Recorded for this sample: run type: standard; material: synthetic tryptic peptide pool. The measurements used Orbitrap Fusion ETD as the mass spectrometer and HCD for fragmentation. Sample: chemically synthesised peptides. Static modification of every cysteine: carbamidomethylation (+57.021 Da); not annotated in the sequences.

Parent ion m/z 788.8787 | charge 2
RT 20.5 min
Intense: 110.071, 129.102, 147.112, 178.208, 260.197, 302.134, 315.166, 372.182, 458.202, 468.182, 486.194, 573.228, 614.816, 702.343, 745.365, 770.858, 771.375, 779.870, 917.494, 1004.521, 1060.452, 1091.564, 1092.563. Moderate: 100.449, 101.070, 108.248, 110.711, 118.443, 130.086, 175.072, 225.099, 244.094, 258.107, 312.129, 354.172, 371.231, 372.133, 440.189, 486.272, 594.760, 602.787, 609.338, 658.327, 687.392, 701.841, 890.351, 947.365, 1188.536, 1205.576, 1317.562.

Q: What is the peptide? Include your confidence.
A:
* SSSSHSSTEGLQELK (prob. 99%)

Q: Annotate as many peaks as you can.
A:
147.112	y1+
260.197	y2+
687.392	y6+
917.494	y8+
1004.521	y9+
1091.564	y10+
614.816	y11++
658.327	y12++
701.841	y13++
745.365	y14++
175.072	b2+
486.194	b5+
573.228	b6+
890.351	b9+
947.365	b10+
1060.452	b11+
1188.536	b12+
594.760	b12++
1317.562	b13+
129.102	y1-H2O+
130.086	y1-NH3+
371.231	y3-H2O+
244.094	b3-H2O+
468.182	b5-H2O+
458.202	a5+
779.870	prec-H2O++
225.099	internal SH
258.107	internal QE
312.129	internal SSH
101.070	imm. Q
110.071	imm. H
702.343	y13++ 13C
1092.563	y10+ 13C